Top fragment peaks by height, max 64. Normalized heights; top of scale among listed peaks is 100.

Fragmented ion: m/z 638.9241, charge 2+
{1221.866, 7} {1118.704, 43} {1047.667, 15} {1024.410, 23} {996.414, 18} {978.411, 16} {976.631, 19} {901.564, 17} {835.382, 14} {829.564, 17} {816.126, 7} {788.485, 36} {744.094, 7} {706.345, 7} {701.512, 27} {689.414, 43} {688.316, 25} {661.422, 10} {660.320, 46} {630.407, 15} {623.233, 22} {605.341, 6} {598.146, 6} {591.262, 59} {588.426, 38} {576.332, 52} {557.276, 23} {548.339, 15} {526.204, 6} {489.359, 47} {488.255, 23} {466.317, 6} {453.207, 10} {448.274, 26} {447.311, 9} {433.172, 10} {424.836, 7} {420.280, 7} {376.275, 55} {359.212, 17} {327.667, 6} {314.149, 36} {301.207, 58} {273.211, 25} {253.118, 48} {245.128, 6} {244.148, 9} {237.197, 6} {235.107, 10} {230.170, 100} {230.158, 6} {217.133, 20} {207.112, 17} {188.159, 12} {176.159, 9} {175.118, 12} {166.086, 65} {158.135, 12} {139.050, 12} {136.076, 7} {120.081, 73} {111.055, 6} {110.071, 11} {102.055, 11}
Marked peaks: {"376.275": "y1", "489.359": "y2", "588.426": "y3", "701.512": "y4", "829.564": "y5", "976.631": "y6", "301.207": "b1", "448.274": "b2", "576.332": "b3", "689.414": "b4", "788.485": "b5", "901.564": "b6", "273.211": "a1", "420.280": "a2", "548.339": "a3", "661.422": "a4", "630.407": "prec-17(2+)", "120.081": "F immonium", "230.170": "whole tag"}
Leading candidate: (tmt)-AFQLVLK(tmt)
Match confidence: medium, 80%
Alternatives: (tmt)-AFQIVLK(tmt) (very low, 15%)
The I/L forms fit the peaks equally well.
Measured neutral mass: 1275.834 Da

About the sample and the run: The origin of the sample is Nematostella vectensis. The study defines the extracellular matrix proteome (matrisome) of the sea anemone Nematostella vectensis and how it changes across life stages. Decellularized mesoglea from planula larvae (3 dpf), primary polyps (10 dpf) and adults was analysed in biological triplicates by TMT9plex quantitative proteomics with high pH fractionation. Experimental condition: material: decellularized mesoglea (extracellular matrix). Proteins were cut into peptides with trypsin. The spectra were recorded on Q Exactive.